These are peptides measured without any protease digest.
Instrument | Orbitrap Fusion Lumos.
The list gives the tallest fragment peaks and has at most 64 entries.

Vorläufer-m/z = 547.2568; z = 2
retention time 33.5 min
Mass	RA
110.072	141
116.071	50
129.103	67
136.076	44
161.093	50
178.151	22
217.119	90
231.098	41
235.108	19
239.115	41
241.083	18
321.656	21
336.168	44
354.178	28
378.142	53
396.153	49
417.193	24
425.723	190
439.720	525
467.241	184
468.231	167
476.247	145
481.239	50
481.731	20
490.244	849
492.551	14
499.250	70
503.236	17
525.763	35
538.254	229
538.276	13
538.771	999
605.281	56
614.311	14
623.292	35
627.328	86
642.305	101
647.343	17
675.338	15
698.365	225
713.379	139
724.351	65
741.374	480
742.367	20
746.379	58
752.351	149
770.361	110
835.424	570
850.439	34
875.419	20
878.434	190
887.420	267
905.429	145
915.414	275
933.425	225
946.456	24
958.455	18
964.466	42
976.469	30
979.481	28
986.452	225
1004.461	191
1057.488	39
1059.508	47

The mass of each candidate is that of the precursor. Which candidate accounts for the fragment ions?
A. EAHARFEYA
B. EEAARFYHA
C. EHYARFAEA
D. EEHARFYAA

Selected: D, EEHARFYAA.

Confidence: 0.99
Ion assignments: 110.07 immonium H; 136.08 immonium Y; 161.09 y2; 231.10 a2; 241.08 b2-H2O; 378.14 b3-H2O; 396.15 b3; 467.24 internal-RFY; 538.25 precursor-H2O++; 538.28 internal-ARFY; 605.28 b5-H2O; 623.29 b5; 627.33 y5; 698.37 y6; 742.37 a6; 752.35 b6-H2O; 770.36 b6; 835.42 y7; 905.43 a7; 915.41 b7-H2O; 933.43 b7; 946.46 y8-H2O; 964.47 y8; 976.47 a8; 986.45 b8-H2O; 1004.46 b8